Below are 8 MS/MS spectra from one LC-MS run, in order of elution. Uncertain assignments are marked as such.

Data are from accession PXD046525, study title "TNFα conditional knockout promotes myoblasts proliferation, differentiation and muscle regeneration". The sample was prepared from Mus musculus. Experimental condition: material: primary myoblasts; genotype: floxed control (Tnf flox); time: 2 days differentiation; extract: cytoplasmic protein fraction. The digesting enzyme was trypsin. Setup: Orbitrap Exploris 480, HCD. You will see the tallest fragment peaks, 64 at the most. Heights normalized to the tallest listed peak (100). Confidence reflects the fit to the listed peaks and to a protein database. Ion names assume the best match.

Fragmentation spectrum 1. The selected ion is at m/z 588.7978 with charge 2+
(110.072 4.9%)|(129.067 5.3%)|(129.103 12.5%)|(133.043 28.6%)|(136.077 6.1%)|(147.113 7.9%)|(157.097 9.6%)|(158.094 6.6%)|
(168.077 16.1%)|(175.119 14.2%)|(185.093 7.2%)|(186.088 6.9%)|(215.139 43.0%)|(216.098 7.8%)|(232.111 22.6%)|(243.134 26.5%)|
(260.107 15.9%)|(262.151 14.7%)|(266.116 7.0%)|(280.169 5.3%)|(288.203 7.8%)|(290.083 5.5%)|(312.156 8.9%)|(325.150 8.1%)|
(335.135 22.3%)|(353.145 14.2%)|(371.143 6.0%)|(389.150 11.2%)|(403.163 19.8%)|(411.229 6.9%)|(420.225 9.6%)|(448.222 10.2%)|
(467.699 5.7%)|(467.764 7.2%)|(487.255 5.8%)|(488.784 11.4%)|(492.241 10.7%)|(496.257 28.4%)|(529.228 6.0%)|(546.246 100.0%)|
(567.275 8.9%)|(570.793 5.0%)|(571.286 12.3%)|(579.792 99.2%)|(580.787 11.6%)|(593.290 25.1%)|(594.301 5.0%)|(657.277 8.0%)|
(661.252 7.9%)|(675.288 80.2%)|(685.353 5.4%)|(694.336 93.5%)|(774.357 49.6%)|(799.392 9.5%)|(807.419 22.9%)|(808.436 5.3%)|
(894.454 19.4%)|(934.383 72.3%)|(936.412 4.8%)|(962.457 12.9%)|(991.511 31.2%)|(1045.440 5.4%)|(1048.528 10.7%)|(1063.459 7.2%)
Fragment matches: {"175.12": "y1", "262.15": "y2", "492.24": "y4", "593.29": "y5", "694.34": "y6", "807.42": "y7", "894.45": "y8", "991.51": "y9", "496.26": "y9++", "1048.53": "y10", "186.09": "b2", "685.35": "b7", "487.26": "y9-H2O++", "168.08": "b2-H2O", "266.12": "b3-NH3", "353.15": "b4-NH3", "567.28": "b6-NH3", "158.09": "a2", "579.79": "prec-H2O++"}
Sequence: QGPSLTTTESR (confidence 99%)
Mods: none | Matched intensity: 37%

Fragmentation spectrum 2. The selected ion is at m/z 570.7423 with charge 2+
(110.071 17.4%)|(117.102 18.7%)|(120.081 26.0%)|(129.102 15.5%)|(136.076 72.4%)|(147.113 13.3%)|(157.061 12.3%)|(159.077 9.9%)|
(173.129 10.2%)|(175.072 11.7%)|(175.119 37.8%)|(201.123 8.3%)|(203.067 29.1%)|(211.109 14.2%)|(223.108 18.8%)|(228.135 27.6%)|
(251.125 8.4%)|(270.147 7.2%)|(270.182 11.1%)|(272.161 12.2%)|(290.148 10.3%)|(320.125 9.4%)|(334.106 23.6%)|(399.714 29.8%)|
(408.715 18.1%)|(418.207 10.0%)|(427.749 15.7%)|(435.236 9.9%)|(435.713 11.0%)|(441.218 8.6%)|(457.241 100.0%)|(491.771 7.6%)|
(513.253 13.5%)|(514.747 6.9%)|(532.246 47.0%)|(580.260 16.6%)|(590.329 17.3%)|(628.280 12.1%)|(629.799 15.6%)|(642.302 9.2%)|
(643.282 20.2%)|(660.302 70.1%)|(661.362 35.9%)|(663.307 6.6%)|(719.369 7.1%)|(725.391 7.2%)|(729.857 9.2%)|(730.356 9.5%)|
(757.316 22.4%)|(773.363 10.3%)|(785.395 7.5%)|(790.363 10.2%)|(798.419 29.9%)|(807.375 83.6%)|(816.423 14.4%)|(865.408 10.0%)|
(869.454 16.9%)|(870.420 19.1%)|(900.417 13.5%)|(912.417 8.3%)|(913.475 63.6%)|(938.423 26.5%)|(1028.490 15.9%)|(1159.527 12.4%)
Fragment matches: {"175.12": "y1", "290.15": "y2", "418.21": "y3", "532.25": "y4", "660.30": "y5", "807.38": "y6", "938.42": "y7", "203.07": "b2", "334.11": "b3", "642.30": "y5-H2O", "643.28": "y5-NH3", "790.36": "y6-NH3", "175.07": "a2", "120.08": "immonium F"}
Sequence: SDMFQNQDR (confidence 99%)
Mods: none | Matched intensity: 32%

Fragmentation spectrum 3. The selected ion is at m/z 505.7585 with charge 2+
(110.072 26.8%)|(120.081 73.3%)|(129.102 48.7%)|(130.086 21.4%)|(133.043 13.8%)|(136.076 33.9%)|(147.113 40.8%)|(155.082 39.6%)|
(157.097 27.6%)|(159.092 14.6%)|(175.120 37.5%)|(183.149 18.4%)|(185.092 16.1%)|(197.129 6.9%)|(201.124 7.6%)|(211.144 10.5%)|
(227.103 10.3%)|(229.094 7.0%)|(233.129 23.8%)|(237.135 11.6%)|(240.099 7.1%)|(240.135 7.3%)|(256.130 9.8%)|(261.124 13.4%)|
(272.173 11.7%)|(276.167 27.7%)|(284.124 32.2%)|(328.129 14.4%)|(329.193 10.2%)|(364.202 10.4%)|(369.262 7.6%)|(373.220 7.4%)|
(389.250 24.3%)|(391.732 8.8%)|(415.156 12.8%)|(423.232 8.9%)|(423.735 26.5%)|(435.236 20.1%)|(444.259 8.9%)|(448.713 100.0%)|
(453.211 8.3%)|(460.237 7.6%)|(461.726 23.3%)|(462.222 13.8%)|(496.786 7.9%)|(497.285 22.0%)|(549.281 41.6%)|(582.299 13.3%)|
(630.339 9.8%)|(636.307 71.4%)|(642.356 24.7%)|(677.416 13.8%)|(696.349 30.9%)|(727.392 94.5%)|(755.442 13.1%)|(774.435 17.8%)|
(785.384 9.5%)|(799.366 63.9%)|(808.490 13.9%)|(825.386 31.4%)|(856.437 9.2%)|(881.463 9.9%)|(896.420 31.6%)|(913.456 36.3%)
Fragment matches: {"175.12": "y1", "272.17": "y2", "329.19": "y3", "460.24": "y4", "630.34": "y6", "727.39": "y7", "364.20": "y7++", "856.44": "y8", "913.46": "y9", "155.08": "b2", "284.12": "b3", "256.13": "a3"}
Sequence: PGEPGLMGPR (confidence 99%)
Mods: none | Matched intensity: 21%

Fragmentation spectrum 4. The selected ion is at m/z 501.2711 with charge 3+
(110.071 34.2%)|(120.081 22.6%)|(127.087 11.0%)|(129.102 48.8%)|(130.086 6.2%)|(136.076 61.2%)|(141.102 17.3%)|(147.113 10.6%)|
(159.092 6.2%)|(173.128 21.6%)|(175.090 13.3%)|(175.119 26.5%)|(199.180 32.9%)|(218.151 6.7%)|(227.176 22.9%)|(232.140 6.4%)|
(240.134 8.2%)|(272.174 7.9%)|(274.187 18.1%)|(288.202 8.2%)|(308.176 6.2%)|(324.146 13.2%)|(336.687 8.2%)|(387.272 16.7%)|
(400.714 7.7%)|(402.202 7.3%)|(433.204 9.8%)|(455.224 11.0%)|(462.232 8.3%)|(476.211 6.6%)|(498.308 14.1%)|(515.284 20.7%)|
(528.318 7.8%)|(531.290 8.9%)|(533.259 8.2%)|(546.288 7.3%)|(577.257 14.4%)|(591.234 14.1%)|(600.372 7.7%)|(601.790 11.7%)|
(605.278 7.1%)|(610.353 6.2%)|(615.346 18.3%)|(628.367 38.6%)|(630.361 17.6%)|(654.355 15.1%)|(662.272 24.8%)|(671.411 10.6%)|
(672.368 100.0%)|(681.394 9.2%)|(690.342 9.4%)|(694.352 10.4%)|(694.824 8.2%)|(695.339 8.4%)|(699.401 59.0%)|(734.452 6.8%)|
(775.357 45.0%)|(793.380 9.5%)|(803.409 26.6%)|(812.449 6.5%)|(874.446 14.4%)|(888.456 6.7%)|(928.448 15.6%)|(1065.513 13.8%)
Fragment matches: {"147.11": "y1", "218.15": "y2", "528.32": "y6", "615.35": "y7", "308.18": "y7++", "672.37": "y8", "336.69": "y8++", "803.41": "y9", "402.20": "y9++", "874.45": "y10", "515.28": "b5", "628.37": "b6", "699.40": "b7", "129.10": "y1-H2O", "130.09": "y1-NH3", "654.36": "y8-H2O", "610.35": "b6-H2O", "681.39": "b7-H2O", "600.37": "a6", "671.41": "a7"}
Sequence: KSEIGIAMGSGT(-18.01)AVAK (confidence 70%) / KSEIGIAMGS(-18.01)GTAVAK (confidence 15%)
Localization is not certain.

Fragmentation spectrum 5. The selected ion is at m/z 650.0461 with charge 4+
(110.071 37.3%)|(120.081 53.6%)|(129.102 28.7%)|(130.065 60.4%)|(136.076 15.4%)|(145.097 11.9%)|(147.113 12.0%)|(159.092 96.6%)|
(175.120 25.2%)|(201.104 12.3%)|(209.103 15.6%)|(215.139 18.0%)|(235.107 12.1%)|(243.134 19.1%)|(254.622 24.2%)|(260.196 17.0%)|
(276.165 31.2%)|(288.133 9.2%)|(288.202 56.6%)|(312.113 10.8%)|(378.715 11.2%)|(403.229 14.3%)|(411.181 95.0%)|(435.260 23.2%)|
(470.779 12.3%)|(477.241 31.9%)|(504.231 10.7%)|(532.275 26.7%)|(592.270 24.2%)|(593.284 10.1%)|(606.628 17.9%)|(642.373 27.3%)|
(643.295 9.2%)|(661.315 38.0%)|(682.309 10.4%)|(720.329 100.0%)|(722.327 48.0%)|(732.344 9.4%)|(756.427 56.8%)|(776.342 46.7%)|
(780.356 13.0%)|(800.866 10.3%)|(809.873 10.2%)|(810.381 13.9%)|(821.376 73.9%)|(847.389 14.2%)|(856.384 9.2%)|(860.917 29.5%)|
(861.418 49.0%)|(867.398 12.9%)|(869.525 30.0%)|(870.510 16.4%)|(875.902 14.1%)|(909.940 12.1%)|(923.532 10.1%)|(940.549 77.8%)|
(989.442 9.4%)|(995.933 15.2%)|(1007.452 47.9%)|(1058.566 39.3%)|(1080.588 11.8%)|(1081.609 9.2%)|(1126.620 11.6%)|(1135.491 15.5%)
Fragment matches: {"175.12": "y1", "288.20": "y2", "403.23": "y3", "532.28": "y4", "661.32": "y5", "776.34": "y6", "847.39": "y7", "1135.49": "y10", "995.93": "y17++", "209.10": "b2", "312.11": "b3", "411.18": "b4", "254.62": "b5++", "722.33": "b7", "682.31": "b12++", "875.90": "b16++", "643.30": "y5-H2O", "856.38": "y15-NH3++", "809.87": "b15-H2O++", "867.40": "b16-NH3++", "110.07": "immonium H", "120.08": "immonium F", "810.38": "b15-H2O++ M+1"}
Sequence: HACVPVDFEEVHVSSNADEEDIR (confidence 99%)
Mods: none | Matched intensity: 35%

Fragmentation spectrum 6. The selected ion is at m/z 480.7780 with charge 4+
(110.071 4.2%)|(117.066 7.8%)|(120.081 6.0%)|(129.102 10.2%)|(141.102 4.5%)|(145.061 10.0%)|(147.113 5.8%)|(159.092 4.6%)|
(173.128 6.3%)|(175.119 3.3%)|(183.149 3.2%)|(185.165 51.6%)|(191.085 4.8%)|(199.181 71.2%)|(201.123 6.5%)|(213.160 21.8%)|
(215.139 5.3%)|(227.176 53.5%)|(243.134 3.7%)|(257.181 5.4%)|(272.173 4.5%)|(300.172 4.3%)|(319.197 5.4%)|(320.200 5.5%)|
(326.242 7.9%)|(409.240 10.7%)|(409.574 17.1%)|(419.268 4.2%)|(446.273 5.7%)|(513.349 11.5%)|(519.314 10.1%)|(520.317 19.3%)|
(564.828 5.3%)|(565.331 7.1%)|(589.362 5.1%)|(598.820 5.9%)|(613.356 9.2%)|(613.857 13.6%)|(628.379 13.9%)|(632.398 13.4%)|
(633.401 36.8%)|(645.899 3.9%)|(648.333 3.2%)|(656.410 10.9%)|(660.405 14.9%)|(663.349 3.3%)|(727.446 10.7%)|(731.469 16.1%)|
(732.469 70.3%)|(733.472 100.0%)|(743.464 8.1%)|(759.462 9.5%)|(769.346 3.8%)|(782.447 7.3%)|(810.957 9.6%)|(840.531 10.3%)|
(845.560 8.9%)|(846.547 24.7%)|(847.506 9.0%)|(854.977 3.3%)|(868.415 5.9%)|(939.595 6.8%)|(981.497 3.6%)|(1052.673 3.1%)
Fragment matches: {"147.11": "y1", "513.35": "y4", "257.18": "y4++", "628.38": "y5", "727.45": "y6", "840.53": "y7", "939.60": "y8", "1052.67": "y9", "645.90": "y11++", "782.45": "y14++", "810.96": "y15++", "213.16": "b2", "868.42": "b9", "981.50": "b10", "129.10": "y1-H2O", "185.17": "a2", "326.24": "int LVL", "110.07": "immonium H"}
Sequence: LVSGGTDTHLVLVDLRPK (confidence 99%)
Mods: none | Matched intensity: 23%

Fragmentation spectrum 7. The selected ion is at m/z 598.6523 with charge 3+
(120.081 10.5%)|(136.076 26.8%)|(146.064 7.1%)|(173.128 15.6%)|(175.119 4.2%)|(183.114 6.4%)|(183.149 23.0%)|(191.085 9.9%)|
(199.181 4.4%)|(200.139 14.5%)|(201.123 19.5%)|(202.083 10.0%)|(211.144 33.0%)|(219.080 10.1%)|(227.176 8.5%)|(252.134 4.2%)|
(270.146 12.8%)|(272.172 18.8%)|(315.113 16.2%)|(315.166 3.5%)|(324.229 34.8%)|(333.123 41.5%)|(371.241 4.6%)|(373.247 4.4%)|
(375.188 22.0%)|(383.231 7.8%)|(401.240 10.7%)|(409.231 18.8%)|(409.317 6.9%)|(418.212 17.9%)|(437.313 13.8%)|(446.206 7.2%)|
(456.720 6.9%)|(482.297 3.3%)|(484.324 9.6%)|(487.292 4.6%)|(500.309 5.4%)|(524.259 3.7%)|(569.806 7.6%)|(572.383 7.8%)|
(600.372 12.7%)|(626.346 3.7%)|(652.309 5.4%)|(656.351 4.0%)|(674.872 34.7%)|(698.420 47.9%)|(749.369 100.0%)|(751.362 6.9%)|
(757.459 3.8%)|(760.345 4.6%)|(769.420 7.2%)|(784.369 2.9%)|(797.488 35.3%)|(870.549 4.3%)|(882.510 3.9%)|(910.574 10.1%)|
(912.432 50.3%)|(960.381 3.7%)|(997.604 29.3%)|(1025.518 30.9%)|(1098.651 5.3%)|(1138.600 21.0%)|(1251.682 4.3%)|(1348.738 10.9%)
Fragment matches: {"175.12": "y1", "272.17": "y2", "409.23": "y3", "524.26": "y4", "749.37": "y6", "375.19": "y6++", "912.43": "y7", "456.72": "y7++", "1025.52": "y8", "1138.60": "y9", "569.81": "y9++", "1251.68": "y10", "626.35": "y10++", "1348.74": "y11", "674.87": "y11++", "219.08": "b2", "333.12": "b3", "446.21": "b4", "882.51": "b8", "315.11": "b3-H2O", "191.09": "a2", "418.21": "a4", "183.15": "int IP-CO", "199.18": "int LL-CO", "202.08": "int SN", "211.14": "int IP", "227.18": "int LL", "315.17": "int SNI", "324.23": "int IPL", "437.31": "int IPLL", "487.29": "int LLYP", "600.37": "int PLLLY", "136.08": "immonium Y"}
Sequence: MSNIPLLLYPQDHPR (confidence 99%)
Mods: none | Matched intensity: 66%

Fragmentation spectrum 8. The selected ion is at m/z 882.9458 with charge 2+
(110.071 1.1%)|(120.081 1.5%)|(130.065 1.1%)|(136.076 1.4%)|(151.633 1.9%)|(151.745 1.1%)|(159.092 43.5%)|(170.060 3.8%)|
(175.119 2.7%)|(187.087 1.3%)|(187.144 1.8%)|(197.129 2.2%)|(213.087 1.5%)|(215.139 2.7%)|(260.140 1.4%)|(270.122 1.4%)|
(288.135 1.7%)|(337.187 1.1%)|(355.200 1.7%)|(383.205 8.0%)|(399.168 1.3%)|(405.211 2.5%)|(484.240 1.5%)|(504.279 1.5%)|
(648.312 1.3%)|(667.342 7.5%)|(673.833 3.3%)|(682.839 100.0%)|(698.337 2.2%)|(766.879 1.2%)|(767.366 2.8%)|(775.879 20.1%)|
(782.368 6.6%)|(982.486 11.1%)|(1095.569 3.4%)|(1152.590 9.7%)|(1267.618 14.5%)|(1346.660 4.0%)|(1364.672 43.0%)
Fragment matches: {"175.12": "y1", "405.21": "y3", "504.28": "y4", "667.34": "y5", "782.37": "y6", "982.49": "y8", "1095.57": "y9", "1152.59": "y10", "1267.62": "y11", "1364.67": "y12", "682.84": "y12++", "775.88": "y13++", "215.14": "b2", "1346.66": "y12-H2O", "673.83": "y12-H2O++", "766.88": "y13-H2O++", "767.37": "y13-NH3++", "197.13": "b2-H2O", "383.21": "b3-H2O", "187.14": "a2", "213.09": "int PN(+0.98)", "260.14": "int TW-CO", "270.12": "int TW-H2O", "288.14": "int TW", "399.17": "int WPN(+0.98)", "484.24": "int PN(+0.98)GLT", "136.08": "immonium Y", "159.09": "immonium W"}
Sequence: ITWPN(+0.98)GLTVDYVTER (confidence 99%)
Mods: deamidation on N5 | Matched intensity: 94%